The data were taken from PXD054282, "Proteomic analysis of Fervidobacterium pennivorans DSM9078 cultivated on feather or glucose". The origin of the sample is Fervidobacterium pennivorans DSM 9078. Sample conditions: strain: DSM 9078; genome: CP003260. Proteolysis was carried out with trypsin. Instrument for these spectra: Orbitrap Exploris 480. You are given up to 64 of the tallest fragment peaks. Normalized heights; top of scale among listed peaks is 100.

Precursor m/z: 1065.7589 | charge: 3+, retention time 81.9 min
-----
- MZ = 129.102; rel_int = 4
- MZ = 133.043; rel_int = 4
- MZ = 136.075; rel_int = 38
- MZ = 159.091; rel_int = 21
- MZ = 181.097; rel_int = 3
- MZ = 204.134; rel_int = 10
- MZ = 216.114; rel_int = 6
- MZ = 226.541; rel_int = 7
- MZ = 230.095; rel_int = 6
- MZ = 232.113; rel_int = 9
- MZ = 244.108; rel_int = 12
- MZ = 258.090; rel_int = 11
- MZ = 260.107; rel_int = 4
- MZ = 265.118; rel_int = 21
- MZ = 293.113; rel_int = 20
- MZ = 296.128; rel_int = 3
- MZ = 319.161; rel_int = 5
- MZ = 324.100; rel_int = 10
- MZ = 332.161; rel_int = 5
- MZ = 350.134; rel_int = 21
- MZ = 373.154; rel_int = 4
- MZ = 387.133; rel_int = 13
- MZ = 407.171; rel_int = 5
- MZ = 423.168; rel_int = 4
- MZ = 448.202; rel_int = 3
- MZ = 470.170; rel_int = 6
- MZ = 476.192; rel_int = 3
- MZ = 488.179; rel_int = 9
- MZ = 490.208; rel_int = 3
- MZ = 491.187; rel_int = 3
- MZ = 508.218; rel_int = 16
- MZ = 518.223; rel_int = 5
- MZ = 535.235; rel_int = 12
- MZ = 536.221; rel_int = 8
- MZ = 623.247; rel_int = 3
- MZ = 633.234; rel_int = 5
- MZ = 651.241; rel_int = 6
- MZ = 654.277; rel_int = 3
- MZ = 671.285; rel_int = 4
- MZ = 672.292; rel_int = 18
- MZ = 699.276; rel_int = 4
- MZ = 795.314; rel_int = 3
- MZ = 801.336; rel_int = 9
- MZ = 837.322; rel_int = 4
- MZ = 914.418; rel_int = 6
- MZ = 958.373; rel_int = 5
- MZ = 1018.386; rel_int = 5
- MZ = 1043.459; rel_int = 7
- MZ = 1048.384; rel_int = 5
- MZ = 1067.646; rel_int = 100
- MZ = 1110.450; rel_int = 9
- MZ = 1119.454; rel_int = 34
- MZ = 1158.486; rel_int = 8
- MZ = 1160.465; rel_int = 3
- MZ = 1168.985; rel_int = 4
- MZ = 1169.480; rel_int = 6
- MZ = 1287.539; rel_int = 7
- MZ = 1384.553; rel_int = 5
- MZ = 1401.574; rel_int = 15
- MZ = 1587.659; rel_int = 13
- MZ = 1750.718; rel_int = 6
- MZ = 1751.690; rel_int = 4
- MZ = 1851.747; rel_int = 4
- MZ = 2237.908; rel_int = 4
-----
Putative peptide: YEGWYC(+57.02)VPC(+57.02)ETYWNEDELEHSEDGK
How sure: confident, 99%
Molecular formula: C140H187N33O50S2 | Theoretical neutral mass: 3194.2546 Da | Precursor error: +0.1 ppm | Share of listed intensity explained: 69% | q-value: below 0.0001 | Organism: Fervidobacterium pennivorans | Peptide ends: one end was not made by the enzyme
Marked peaks: 129.102 (y1-H2O), 133.043 (C(cam) immonium), 136.075 (Y immonium), 159.091 (W immonium), 204.134 (y2), 216.114 (int. GW-CO), 230.095 (int. PC(+57.02)-CO), 232.113 (int. C(+57.02)V-CO), 244.108 (int. GW), 258.090 (int. PC(+57.02)), 260.107 (int. C(+57.02)V), 265.118 (a2), 293.113 (b2), 319.161 (y3), 324.100 (int. YC(+57.02)), 350.134 (b3), 387.133 (int. PC(+57.02)E), 407.171 (int. GWY), 423.168 (int. YC(+57.02)V), 448.202 (y4), 488.179 (int. PC(+57.02)ET), 535.235 (y5), 651.241 (int. PC(+57.02)ETY), 654.277 (y6-H2O), 671.285 (a5), 672.292 (y6), 699.276 (b5), 801.336 (y7), 837.322 (int. PC(+57.02)ETYW), 914.418 (y8), 958.373 (b7), 1043.459 (y9), 1110.450 (y18-H2O^2), 1119.454 (y18^2), 1158.486 (y10), 1160.465 (y19-NH3^2), 1168.985 (y19^2), 1169.480 (y19^2+i), 1287.539 (y11), 1384.553 (y12-NH3), 1401.574 (y12), 1587.659 (y13), 1750.718 (y14), 1851.747 (y15), 2237.908 (y18)